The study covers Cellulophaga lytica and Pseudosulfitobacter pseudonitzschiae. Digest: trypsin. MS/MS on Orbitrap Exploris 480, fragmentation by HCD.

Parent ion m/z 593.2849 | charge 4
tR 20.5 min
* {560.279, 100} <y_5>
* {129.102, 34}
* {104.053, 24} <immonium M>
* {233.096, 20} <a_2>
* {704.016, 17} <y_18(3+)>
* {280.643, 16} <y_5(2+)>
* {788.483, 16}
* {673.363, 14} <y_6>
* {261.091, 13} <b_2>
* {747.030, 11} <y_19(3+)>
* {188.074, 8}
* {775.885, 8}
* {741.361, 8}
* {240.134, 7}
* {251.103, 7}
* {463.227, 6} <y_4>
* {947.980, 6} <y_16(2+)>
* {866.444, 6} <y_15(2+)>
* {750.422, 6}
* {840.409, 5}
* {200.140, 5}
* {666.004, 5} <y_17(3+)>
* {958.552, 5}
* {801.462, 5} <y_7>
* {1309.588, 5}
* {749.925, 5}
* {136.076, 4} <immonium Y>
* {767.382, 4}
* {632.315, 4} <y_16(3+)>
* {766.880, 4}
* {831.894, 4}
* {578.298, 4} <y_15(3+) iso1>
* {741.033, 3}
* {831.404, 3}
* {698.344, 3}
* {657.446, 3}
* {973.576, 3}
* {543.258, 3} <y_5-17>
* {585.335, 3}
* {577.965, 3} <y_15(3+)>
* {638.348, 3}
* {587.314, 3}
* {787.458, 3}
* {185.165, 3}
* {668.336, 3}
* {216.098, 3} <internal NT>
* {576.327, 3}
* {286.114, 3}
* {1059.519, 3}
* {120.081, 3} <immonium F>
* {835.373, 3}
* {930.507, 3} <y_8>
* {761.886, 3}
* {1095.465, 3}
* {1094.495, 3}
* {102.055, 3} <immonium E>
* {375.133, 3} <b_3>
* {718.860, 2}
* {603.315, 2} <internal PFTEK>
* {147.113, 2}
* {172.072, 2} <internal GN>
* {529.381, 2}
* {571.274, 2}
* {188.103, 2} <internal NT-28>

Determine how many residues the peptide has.
20 residues.

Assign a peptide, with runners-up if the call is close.
MENTYGNREPFTEKIPSSNR (99%)

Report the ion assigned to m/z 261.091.
For m/z 261.091, the assignment is b_2: the first 2 residues (ME), charge 1+.

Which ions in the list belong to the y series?
y4, y5, y6, y7, y8, y15, y16, y17, y18 and y19.

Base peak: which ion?
The identity of the m/z 560.279 peak is y_5: the last 5 residues (PSSNR), charge 1+.

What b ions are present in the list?
b2 and b3.